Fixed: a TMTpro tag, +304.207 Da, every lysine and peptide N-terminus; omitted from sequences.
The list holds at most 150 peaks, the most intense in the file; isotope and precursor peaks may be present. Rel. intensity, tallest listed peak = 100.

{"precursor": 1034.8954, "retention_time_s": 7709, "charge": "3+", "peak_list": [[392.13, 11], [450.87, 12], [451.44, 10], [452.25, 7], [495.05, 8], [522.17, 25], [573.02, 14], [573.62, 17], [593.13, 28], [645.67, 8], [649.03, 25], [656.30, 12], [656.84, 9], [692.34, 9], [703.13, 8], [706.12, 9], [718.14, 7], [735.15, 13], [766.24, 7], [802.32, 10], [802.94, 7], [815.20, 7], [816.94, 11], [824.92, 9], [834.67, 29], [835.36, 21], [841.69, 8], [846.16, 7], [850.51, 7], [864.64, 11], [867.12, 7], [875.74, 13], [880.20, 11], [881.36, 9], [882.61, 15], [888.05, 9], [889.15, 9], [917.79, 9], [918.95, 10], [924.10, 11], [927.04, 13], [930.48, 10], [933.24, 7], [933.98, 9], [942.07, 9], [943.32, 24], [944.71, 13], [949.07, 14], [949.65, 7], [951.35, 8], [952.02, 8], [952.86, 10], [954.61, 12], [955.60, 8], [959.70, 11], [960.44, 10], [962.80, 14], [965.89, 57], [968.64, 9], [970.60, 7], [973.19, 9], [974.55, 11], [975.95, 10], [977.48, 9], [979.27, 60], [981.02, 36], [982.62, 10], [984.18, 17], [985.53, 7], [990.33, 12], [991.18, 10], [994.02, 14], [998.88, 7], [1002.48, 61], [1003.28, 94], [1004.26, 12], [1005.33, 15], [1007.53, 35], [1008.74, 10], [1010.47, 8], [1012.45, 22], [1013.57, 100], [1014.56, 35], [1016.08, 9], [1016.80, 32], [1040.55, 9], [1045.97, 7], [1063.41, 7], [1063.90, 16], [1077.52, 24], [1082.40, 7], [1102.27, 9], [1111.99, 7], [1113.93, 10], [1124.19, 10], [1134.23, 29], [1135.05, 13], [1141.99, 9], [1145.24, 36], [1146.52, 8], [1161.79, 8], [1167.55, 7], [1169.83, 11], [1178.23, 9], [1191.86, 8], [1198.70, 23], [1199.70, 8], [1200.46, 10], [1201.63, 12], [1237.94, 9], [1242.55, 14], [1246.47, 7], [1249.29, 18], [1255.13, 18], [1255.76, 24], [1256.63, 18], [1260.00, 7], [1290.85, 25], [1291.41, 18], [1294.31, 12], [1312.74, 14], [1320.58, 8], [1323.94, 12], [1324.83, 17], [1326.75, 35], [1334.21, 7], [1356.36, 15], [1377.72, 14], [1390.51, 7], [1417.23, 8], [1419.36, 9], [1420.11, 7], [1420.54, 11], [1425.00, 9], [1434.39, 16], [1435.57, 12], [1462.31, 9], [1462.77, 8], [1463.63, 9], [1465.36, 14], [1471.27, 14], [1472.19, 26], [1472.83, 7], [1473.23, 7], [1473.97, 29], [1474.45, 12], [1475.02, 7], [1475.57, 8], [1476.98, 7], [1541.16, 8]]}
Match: SEVM[+15.9949]IHQPLGGAQGQATEIEIAAK, very strong, 98%
Formula: C122[13C]14H226N32[15N]4O43S; Share of listed intensity explained: 17%; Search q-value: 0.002; Precursor neutral mass: 3101.664 Da; Termini: one end was not made by the enzyme; Order not shown by the fragments: E2-I5, H6-Q7, P8-G14, Q15-A16, E18-I19, E20-I21
Annotated peaks: 522.17: y2 +AK, 835.36: y5 +EIA, 1077.52: y7 +EI, 1377.72: y10 +QAT, 979.27: y17(2+), 1111.99: y19(2+) +HQ, 1356.36: y23(2+), 392.13: b1 +S, 962.80: b16(2+), 1013.57: b17(2+) +T, 1255.76: b21(2+), 1326.75: b23(2+) +AA, 930.48: y6-H2O, 1246.47: b21-H2O(2+), 1242.55: b8 or y21(2+)

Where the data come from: Sample species: Bacillus phage SPO1. Conditions of this sample: material: phage-infected cell lysate; extract: soluble protein after heat treatment (PISA); multiplexed conditions: buffer control, 3′3′-cGAMP 200 µM, 3′3′-cGG 200 µM; heat gradient 48–58 °C. Enzyme used for proteolysis: trypsin. Instrument: Orbitrap Eclipse, CID. Fragment tolerance: 0.5 m/z.